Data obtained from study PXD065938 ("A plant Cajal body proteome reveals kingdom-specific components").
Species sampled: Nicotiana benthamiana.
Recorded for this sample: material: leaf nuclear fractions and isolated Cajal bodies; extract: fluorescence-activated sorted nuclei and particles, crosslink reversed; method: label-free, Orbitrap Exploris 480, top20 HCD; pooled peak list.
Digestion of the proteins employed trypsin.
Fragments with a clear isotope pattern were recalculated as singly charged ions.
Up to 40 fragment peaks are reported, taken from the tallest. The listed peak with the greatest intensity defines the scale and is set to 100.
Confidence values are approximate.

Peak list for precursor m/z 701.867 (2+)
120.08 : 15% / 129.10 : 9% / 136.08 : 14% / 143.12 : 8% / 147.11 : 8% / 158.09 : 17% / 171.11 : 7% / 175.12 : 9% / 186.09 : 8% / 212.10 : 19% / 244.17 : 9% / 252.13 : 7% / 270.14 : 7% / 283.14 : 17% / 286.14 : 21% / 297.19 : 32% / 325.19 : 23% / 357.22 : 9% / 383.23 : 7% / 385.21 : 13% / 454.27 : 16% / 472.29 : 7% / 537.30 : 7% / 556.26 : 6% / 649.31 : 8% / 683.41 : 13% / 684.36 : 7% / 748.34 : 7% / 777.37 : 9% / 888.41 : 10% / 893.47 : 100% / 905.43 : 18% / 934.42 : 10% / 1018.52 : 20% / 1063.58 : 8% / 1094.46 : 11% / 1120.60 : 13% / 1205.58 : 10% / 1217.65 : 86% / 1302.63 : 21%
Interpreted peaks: y8 (893.47) | y12 (1217.65) | internal PGGL (325.19) | internal PGG (212.10) | b3 (283.14) | a2 (158.09) | imm Y (136.08) | y11 (1120.60) | y1-H2O (129.10) | y1 (147.11) | internal GL-CO (143.12) | b2 (186.09) | y10 (1063.58) | internal GL (171.11)
Assignment: NAPGGLPTGNLTYK (very likely)
Modifications: none | Chemical formula: C62H99N17O20 | Bond coverage: 5 of 13 | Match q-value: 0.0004 | Neutral mass: 1401.719 Da | Order taken from the database: N1-A2, G5-L6, P7-Y13